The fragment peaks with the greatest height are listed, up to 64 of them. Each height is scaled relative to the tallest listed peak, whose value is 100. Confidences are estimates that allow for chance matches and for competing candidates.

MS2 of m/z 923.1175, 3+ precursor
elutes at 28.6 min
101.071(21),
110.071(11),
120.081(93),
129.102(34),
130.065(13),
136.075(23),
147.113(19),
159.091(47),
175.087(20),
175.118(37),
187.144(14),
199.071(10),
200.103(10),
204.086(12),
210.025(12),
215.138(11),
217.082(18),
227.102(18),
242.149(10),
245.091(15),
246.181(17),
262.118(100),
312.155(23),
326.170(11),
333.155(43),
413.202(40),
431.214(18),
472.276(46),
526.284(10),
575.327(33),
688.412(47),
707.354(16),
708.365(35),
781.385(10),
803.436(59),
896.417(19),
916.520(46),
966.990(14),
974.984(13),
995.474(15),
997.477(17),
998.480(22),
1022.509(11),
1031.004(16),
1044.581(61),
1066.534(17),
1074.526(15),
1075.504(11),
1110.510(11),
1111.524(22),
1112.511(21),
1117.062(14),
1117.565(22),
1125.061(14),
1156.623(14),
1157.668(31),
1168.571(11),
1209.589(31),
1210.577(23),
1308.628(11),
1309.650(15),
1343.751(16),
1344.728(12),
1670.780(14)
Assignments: imm(Q) (101.071); imm(F) (120.081); imm(W) (159.091); y1 (175.118); internal-SE-H2O (199.071); internal-AQ (200.103); internal-SE (217.082); internal-LQ (242.149); b2-NH3 (245.091); b2 (262.118); b3 (333.155); y5 (575.327); y6 (688.412); y7 (803.436); y8 (916.520); y17(2+) (966.990); y18-NH3(2+) (1022.509); y9 (1044.581); y19(2+) (1066.534); y20(2+) (1117.062); y20(2+) 13C (1117.565); y10 (1157.668); y21-NH3(2+) (1209.589); y11 (1343.751)
Call: FNAW[Oxidation]TAQTNSASEWLQIDLGSQKR (likely)
Precursor neutral mass: 2766.331 Da

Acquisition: For digestion, trypsin was used. The experiment used Orbitrap Exploris 480 as its mass spectrometer.